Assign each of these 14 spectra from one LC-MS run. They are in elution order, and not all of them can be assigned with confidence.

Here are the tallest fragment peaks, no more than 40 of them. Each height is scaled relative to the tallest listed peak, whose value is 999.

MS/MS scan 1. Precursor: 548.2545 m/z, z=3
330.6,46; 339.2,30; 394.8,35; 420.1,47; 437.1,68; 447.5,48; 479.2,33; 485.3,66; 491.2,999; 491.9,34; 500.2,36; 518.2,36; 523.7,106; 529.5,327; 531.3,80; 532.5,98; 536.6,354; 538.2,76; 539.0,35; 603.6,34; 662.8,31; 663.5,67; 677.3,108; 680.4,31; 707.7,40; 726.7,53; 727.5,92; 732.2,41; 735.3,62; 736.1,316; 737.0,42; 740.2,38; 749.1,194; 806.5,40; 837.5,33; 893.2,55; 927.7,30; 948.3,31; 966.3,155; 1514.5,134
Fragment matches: 339.2: y5²⁺; 420.1: y3; 491.2: y8²⁺ or y12³⁺; 500.2: b5; 523.7: y13-NH3³⁺ or y13-H2O³⁺; 529.5: y13³⁺; 531.3: y4-H2O; 677.3: y5; 727.5: y12-NH3²⁺; 732.2: b7-H2O; 736.1: y12²⁺; 749.1: b13²⁺; 806.5: y6; 948.3: b9-H2O; 966.3: b9
Proposed peptides:
1. GN(deam)GNRYSSEKEC(cam)LK (prob. 75%)
2. GNGN(deam)RYSSEKEC(cam)LK (prob. 15%)
Positional isomers that this scan does not fully resolve.

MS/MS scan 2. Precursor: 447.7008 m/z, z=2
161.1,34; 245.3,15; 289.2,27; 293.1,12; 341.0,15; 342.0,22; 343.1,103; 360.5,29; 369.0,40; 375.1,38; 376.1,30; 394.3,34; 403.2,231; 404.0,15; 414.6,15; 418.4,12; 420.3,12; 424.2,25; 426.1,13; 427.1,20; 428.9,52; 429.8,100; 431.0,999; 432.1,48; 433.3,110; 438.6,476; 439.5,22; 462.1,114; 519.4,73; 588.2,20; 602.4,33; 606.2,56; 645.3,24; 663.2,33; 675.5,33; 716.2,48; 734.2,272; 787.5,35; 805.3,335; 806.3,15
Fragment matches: 161.1: y2; 289.2: y4; 375.1: b4; 433.3: y6; 438.6: precursor-H2O²⁺; 462.1: b5; 588.2: b7-H2O; 606.2: b7; 645.3: b8-H2O; 663.2: b8; 716.2: b9-H2O; 734.2: b9; 805.3: b10; 806.3: b10 M+1
Proposed peptides:
1. YGPGSGSGAAA (prob. 99%)
Cleavages seen: 6 of 10
Peptide ends: one end was not made by the enzyme
Residues whose order the peaks leave open: Y1-G4, G6-S7

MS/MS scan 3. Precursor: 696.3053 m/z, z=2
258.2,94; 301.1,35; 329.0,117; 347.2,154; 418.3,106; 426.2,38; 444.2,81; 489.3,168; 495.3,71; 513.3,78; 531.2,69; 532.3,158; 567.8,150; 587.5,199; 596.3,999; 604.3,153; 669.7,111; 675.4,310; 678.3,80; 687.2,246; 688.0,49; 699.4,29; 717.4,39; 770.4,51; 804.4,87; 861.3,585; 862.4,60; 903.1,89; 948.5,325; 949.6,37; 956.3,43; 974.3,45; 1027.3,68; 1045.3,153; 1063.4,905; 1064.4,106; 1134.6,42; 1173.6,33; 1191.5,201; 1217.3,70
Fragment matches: 258.2: b3; 301.1: a4; 329.0: b4 or y3-H2O; 347.2: y3; 418.3: y4; 426.2: b5-H2O; 444.2: b5; 489.3: y5; 513.3: b6-H2O; 531.2: b6; 532.3: y11²⁺; 567.8: y12²⁺; 596.3: y13²⁺; 604.3: y6; 675.4: y7; 687.2: precursor-H2O²⁺; 699.4: b8-H2O; 717.4: b8; 770.4: b9-H2O; 804.4: y8; 861.3: y9; 862.4: y9 M+1; 948.5: y10; 949.6: y10 M+1; 956.3: b11-H2O; 974.3: b11; 1027.3: b12-H2O; 1045.3: b12; 1063.4: y11; 1064.4: y11 M+1; 1134.6: y12; 1173.6: y13-H2O; 1191.5: y13; 1217.3: b14
Proposed peptides:
1. SLGAN(deam)SGEADAAGDR (prob. 99%)
Cleavages seen: 12 of 14
Residues whose order the peaks leave open: S1-L2, G13-D14

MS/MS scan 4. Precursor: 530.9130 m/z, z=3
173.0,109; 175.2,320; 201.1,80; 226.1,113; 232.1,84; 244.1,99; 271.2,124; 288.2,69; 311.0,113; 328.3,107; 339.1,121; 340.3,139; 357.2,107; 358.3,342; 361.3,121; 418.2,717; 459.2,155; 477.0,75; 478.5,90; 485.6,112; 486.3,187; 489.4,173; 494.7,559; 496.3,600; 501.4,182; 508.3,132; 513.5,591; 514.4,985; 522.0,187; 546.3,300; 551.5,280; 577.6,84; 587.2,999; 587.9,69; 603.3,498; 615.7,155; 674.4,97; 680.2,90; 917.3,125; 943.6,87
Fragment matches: 175.2: y1; 232.1: y2; 271.2: y3-H2O; 357.2: b4-H2O; 459.2: b12²⁺; 489.4: b6; 494.7: b13²⁺; 508.3: y13²⁺; 603.3: y7; 674.4: y8; 680.2: b18²⁺; 917.3: b12
Proposed peptides:
1. YGPGGGSGAAAAAAGADGGR (prob. 90%)
Cleavages seen: 6 of 19
Peptide ends: one end was not made by the enzyme
Residues whose order the peaks leave open: Y1-G6, G8-A12, A14-G18

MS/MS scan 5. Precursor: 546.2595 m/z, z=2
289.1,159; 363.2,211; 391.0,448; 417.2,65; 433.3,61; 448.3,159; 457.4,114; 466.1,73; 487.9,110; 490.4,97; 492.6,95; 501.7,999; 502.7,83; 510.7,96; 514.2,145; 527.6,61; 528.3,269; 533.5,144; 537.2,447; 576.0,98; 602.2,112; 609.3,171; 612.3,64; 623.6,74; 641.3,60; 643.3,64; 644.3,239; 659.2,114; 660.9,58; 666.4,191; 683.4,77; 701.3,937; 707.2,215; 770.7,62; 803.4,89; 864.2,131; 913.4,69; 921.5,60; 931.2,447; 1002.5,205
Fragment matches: 289.1: y4; 363.2: a4; 391.0: b4; 433.3: y6; 448.3: b5; 490.4: y7; 537.2: precursor-H2O²⁺; 602.2: b7; 641.3: b8-H2O; 644.3: y9; 659.2: b8; 683.4: y10-H2O; 701.3: y10; 803.4: b10; 864.2: y11; 913.4: b12-H2O; 921.5: y12; 931.2: b12; 1002.5: b13
Proposed peptides:
1. GIGYGPGGGSGAAA (prob. 99%)
Cleavages seen: 9 of 13
Peptide ends: one end was not made by the enzyme
Residues whose order the peaks leave open: G1-I2, P6-G7, G9-S10, G11-A12

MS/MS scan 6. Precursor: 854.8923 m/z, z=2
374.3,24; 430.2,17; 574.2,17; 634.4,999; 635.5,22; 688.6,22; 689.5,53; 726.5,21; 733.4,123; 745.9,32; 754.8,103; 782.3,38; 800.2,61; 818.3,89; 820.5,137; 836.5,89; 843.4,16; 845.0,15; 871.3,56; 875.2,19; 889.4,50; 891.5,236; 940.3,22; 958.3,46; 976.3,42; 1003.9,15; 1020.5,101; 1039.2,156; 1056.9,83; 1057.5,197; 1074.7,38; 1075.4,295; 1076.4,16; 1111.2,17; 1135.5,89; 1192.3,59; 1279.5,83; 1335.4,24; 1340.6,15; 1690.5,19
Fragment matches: 374.3: y4; 430.2: b5; 574.2: b7; 634.4: y6; 635.5: y6 M+1; 726.5: y15²⁺; 733.4: y7; 745.9: y16-H2O²⁺; 754.8: y16²⁺; 800.2: b9-H2O; 818.3: b9; 820.5: y8; 871.3: b10-H2O; 889.4: b10; 891.5: y9; 958.3: b11-H2O; 976.3: b11; 1020.5: y10; 1057.5: b12-H2O; 1075.4: b12; 1076.4: b12 M+1; 1135.5: y11; 1192.3: y12; 1279.5: y13; 1335.4: b14
Proposed peptides:
1. SLGGDSGN(deam)EASVPYGAAR (prob. 99%)
Cleavages seen: 11 of 17
Residues whose order the peaks leave open: S1-L2, G4-D5, P13-Y14, G15-R18

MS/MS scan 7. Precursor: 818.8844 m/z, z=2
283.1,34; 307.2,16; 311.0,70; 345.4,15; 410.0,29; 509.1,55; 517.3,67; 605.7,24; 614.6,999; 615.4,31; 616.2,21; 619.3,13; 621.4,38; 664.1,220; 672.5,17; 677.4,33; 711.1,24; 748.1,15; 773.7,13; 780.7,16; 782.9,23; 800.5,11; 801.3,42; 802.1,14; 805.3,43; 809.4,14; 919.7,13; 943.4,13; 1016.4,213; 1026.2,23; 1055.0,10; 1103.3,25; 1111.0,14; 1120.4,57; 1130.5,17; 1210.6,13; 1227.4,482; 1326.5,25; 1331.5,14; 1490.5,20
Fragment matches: 283.1: a2; 311.0: b2; 410.0: b3; 517.3: y4; 614.6: y11²⁺; 621.4: b5; 664.1: y12²⁺; 677.4: y5; 805.3: y7; 1016.4: y9; 1103.3: b10-NH3; 1120.4: b10; 1227.4: y11; 1326.5: y12; 1490.5: b13
Proposed peptides:
1. YFVPNPNGAC(cam)PIC(cam)K (prob. 99%)
Cleavages seen: 7 of 13
Peptide ends: one end was not made by the enzyme
Residues whose order the peaks leave open: Y1-F2, P4-N5, P6-N7, G8-A9, P11-C13

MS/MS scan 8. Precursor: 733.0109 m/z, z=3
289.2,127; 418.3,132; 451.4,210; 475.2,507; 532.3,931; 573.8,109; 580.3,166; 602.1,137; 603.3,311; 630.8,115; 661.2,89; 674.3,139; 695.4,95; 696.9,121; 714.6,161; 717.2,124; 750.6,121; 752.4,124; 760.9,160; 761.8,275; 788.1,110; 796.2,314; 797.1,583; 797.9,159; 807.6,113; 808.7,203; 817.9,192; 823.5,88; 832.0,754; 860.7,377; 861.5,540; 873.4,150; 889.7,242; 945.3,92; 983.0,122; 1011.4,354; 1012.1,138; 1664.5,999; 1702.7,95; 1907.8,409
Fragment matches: 289.2: y2; 573.8: b15²⁺; 602.1: b16²⁺; 630.8: b17²⁺; 661.2: y14²⁺; 695.4: b18²⁺; 696.9: y15²⁺; 752.4: b20²⁺; 796.2: y18²⁺; 808.7: b21²⁺ or y7; 873.4: b22²⁺; 1011.4: b24²⁺
Proposed peptides:
1. YGPGSGSGAAAAGAAGGEGGIEYIR(cit) (prob. 20%)
2. YGPGSGSGAAAAGAAGGEGGIEYIR via the M+1 peak (prob. 15%)
3. anything else (prob. 65%)
A deamidated peptide is hard to tell from a heavier isotope of the unmodified one.

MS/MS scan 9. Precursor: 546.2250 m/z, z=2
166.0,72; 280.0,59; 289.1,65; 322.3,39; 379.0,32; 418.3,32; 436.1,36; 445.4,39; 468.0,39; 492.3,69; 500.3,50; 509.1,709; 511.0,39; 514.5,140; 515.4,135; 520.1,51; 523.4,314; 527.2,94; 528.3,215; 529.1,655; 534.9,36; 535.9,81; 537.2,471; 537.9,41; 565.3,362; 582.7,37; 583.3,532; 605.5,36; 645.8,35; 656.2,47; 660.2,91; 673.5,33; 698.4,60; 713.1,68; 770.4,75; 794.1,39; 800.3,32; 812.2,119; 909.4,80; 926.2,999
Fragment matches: 166.0: y1; 280.0: y2; 322.3: b3; 379.0: b4; 418.3: b5-H2O; 436.1: b5; 492.3: y4-NH3; 509.1: y4; 537.2: precursor-H2O²⁺; 565.3: b6-H2O; 583.3: b6; 656.2: y5; 698.4: b7; 770.4: y7; 812.2: b8; 909.4: b9-NH3; 926.2: b9
Proposed peptides:
1. YGTGGFN(deam)NNF (prob. 90%)
2. YGTGGFNN(deam)NF (prob. 10%)
Positional isomers that this scan does not fully resolve.
Cleavages seen: 7 of 9
Residues whose order the peaks leave open: Y1-T3

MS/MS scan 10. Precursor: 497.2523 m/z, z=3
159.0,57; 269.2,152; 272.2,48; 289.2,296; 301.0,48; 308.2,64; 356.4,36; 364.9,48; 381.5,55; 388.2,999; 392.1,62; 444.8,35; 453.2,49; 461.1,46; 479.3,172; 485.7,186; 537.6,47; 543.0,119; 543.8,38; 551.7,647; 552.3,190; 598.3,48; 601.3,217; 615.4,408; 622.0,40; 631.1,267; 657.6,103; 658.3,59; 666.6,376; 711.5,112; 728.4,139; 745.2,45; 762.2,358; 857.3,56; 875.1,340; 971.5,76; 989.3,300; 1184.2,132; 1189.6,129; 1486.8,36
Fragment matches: 159.0: b2; 272.2: y2-NH3; 289.2: y2; 301.0: b4; 308.2: y5²⁺; 364.9: y6²⁺; 381.5: b8²⁺; 388.2: y3; 485.7: y8-H2O²⁺; 543.0: b11-H2O²⁺ or y9-H2O²⁺; 551.7: y9²⁺ or b11²⁺; 598.3: y5-NH3; 601.3: b12²⁺; 615.4: y5; 622.0: y11-H2O²⁺; 631.1: b7 or y11²⁺; 666.6: y12²⁺; 711.5: y6-NH3; 728.4: y6; 745.2: b8-NH3; 762.2: b8; 857.3: b9-H2O; 875.1: b9; 989.3: b10; 1189.6: y10
Proposed peptides:
1. SAAASNEMLNLVNR (prob. 99%)
Cleavages seen: 7 of 13
Peptide ends: one end was not made by the enzyme
Residues whose order the peaks leave open: S1-A2, S5-M8, N13-R14

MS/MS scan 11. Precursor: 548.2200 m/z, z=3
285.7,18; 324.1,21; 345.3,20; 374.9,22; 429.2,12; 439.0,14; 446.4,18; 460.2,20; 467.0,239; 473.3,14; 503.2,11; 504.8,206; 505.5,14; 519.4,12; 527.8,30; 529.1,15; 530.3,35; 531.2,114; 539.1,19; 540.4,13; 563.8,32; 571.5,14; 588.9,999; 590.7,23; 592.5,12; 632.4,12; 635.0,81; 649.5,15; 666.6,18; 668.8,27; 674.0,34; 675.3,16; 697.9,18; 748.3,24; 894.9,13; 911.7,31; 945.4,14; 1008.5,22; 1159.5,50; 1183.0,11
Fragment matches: 345.3: y3; 374.9: y6²⁺; 467.0: b3; 504.8: y8²⁺; 531.2: y9-H2O²⁺; 588.9: y10²⁺; 635.0: b5; 668.8: y11²⁺; 748.3: y6; 1008.5: y8; 1159.5: y10-NH3
Proposed peptides:
1. C(pyrocam)YC(cam)PAPYC(cam)QDIGR (prob. 75%)
2. anything else (prob. 25%)

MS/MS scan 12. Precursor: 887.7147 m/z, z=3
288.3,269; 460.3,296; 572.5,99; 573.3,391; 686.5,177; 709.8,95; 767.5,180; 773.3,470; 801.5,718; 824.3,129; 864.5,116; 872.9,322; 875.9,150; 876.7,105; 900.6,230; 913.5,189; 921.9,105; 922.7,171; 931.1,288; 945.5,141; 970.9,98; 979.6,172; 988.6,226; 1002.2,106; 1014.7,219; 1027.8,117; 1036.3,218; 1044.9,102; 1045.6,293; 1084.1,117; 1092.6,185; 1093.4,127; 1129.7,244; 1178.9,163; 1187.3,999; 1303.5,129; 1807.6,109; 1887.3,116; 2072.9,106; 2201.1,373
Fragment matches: 288.3: y2; 460.3: y4; 573.3: y5; 686.5: y6; 709.8: b13²⁺; 767.5: b14²⁺; 773.3: b7; 801.5: y7; 824.3: b15²⁺; 900.6: y8; 921.9: b17-H2O²⁺; 931.1: b17²⁺; 945.5: b9; 979.6: b18-H2O²⁺; 988.6: b18²⁺; 1014.7: y9; 1044.9: b19²⁺; 1092.6: b20-H2O²⁺; 1178.9: b22-H2O²⁺ or b22-NH3²⁺; 1187.3: b22²⁺; 1303.5: b12; 2072.9: y19-H2O
Proposed peptides:
1. GRDNQSDN(deam)GQDDN(deam)DNNVDILGDLR (prob. 30%)
2. GRDNQSDN(deam)GQDDNDN(deam)NVDILGDLR (prob. 30%)
3. GRDNQSDN(deam)GQ(deam)DDNDNNVDILGDLR (prob. 5%)
4. GRDN(deam)QSDN(deam)GQDDNDNNVDILGDLR (prob. 5%)
5. anything else (prob. 30%)
Positional isomers that this scan does not fully resolve.

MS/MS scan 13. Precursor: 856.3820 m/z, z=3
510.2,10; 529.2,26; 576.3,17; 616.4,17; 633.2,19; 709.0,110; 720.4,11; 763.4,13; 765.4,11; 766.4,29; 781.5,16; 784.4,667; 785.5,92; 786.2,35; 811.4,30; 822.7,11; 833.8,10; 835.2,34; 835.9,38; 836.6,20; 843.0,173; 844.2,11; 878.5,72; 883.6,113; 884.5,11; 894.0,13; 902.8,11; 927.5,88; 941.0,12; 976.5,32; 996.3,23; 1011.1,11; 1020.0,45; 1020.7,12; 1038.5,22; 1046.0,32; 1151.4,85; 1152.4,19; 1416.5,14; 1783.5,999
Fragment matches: 709.0: y12²⁺; 766.4: y7-H2O; 784.4: y7; 785.5: y7 M+1; 786.2: b12²⁺; 843.0: b13²⁺; 883.6: y8 or b14-H2O²⁺; 976.5: b16²⁺; 996.3: y9; 1038.5: b8; 1151.4: b9; 1152.4: b9 M+1; 1783.5: b14
Proposed peptides:
1. C(cam)RN(deam)PAYC(cam)DIPC(cam)YLVPASPC(cam)PR (prob. 80%)
2. anything else (prob. 20%)

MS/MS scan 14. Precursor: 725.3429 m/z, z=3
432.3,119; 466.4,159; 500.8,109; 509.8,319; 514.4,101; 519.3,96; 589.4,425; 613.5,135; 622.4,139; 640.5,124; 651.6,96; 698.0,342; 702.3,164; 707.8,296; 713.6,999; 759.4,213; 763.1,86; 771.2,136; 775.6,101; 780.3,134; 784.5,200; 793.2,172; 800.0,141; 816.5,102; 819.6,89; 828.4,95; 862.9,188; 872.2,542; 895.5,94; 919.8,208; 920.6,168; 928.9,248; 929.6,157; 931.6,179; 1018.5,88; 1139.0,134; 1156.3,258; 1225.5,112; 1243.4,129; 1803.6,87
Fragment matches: 432.3: b4; 466.4: y10²⁺; 500.8: y11-H2O²⁺; 509.8: y11²⁺; 519.3: b5; 589.4: y6; 613.5: b13-H2O²⁺; 622.4: b13²⁺; 640.5: y14²⁺; 698.0: y15²⁺; 702.3: y7; 759.4: y8; 771.2: y16²⁺; 780.3: b8; 784.5: b17-H2O²⁺; 793.2: b17²⁺; 800.0: y17²⁺; 816.5: y9; 819.6: y18-H2O²⁺; 828.4: y18²⁺; 862.9: y19-H2O²⁺; 872.2: y19²⁺; 895.5: b9; 928.9: y20²⁺; 929.6: b20²⁺; 931.6: y10; 1018.5: y11; 1156.3: b12; 1225.5: b13-H2O; 1243.4: b13
Proposed peptides:
1. GFLNSGGFDGGFSN(deam)GGLNTGGLK (prob. 99%)
Cleavages seen: 14 of 22
Residues whose order the peaks leave open: G1-L3, G10-F12, N18-G20, G21-K23

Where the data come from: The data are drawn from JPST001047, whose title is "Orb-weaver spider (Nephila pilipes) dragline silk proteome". In terms of species, the sample is from Nephila pilipes. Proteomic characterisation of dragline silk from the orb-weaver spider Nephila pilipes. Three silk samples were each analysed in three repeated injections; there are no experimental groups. Sample details: material: dragline silk. Peptides were produced with trypsin as the protease. Instrument used: LTQ Orbitrap. MS2 resolution: low (0.5 m/z tolerance).